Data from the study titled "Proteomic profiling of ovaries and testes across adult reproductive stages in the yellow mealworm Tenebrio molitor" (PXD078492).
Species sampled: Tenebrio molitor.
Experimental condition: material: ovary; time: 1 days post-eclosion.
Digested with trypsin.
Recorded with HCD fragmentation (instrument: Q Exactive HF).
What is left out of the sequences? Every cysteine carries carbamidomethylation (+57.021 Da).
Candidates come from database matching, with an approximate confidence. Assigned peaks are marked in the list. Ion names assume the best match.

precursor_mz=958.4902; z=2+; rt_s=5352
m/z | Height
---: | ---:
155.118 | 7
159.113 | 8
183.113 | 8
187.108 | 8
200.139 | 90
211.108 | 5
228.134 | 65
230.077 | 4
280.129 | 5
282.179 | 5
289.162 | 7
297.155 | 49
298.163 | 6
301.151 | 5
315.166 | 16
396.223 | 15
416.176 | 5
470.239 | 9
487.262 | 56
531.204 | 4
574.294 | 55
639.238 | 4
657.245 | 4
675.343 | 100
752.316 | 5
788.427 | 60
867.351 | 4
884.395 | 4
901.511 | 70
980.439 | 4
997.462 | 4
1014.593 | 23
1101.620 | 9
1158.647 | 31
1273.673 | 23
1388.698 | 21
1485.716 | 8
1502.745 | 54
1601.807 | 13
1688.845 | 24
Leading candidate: unassigned